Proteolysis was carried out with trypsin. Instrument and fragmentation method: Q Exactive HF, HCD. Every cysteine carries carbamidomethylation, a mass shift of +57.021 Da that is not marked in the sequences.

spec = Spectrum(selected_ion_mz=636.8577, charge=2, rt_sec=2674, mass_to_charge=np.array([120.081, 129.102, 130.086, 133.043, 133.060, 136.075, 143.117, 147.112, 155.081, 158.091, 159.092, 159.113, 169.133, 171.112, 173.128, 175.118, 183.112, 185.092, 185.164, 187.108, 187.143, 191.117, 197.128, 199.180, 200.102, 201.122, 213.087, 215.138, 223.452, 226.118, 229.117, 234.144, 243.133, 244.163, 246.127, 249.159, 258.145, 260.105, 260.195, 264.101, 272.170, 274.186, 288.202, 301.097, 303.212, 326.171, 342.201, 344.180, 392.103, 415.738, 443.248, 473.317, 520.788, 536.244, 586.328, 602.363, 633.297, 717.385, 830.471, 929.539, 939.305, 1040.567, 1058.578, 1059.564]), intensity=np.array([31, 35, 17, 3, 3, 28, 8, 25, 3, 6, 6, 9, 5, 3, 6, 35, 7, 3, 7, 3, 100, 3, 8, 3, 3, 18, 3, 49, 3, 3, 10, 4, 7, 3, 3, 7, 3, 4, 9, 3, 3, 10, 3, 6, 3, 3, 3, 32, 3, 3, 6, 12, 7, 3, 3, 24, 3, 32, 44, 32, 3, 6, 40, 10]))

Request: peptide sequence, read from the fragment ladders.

Since the precursor at m/z 636.8577 has charge 2+, its neutral mass is 1271.701 Da.

For the y series, read from the C-terminus and start from water plus a proton (19.018):
y1 175.118: +156.100 = R
y2 303.212: +128.094 = K
y4 473.317: +170.105 = possibly A + V, or G + L/I
y5 602.363: +129.046 = E
y6 717.385: +115.022 = D
y7 830.471: +113.086 = L/I
y8 929.539: +99.068 = V
y9 1058.578: +129.039 = E
Remaining mass between the last y ion and MH+: 214.13 = possibly L/I + T

b fragments, read from the N-terminus, starting with one proton (1.007):
b2 215.138: +214.131 = possibly L/I + T
b3 344.180: +129.042 = E
b4 443.248: +99.068 = V

Sequence with mass gaps: (214.131 Da)EVLDE(170.105 Da)KR. I and L are not distinguished.

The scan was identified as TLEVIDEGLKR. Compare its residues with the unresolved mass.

The gap of 214.131 is TL, calculated 214.132.
The gap of 170.105 is GL, calculated 170.106.
The peptide's calculated mass is 1271.709 Da.

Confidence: 99%
What each peak is:
* 187.143 = a2
* 215.138 = b2
* 830.471 = y7
* 1058.578 = y9
* 175.118 = y1
* 717.385 = y6
* 929.539 = y8
* 344.180 = b3
* 602.363 = y5
* 201.122 = internal EV-28
* 473.317 = y4
* 229.117 = internal EV
* 197.128 = b2-18
* 143.117 = internal GL-28
* 520.788 = y9-18(2+)
* 243.133 = internal LE
* 1040.567 = y9-18
* 158.091 = y1-17
* 443.248 = b4
* 326.171 = b3-18
* 415.738 = y7(2+)
* 171.112 = internal GL
* 303.212 = y2
* 342.201 = internal LEV